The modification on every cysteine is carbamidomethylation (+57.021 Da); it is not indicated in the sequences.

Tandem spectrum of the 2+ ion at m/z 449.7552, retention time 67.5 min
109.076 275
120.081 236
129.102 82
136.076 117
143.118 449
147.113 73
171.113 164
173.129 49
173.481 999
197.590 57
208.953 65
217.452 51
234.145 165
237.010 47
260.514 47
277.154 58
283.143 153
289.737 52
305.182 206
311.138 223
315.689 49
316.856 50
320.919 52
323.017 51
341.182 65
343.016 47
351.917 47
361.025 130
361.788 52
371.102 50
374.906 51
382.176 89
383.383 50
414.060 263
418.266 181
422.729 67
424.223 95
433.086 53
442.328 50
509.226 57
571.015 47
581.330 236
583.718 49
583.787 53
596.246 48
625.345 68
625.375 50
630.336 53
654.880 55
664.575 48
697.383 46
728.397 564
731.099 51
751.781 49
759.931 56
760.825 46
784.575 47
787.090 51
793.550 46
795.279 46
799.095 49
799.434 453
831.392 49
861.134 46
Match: VAFYLASK
Match confidence: 99%
Modifications: none
Share of listed intensity explained: 42%
Protein: Uncharacterized protein (CHLRE_02g117550v5, A8JGU6)
Location: 186-193
Taxon: Chlamydomonas reinhardtii
Measured neutral mass: 897.496 Da
Ions assigned: 147.113 -> y1 | 234.145 -> y2 | 305.182 -> y3 | 418.266 -> y4 | 581.330 -> y5 | 728.397 -> y6 | 799.434 -> y7 | 171.113 -> b2 | 129.102 -> y1-18 | 143.118 -> a2 | 382.176 -> int(AFY) | 424.223 -> int(FYL) | 120.081 -> F immonium | 136.076 -> Y immonium

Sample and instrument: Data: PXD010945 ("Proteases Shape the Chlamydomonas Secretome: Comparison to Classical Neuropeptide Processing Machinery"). Species: Chlamydomonas reinhardtii. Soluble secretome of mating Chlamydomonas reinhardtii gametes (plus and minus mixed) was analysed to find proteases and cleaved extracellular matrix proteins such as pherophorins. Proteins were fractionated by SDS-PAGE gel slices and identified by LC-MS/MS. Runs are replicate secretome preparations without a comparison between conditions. Sample details: material: soluble secretome of mating gametes; extract: SDS-PAGE gel slice, tryptic digest. The digest was prepared with trypsin. Mass spectrometer: Orbitrap Fusion. Fragmentation method: HCD.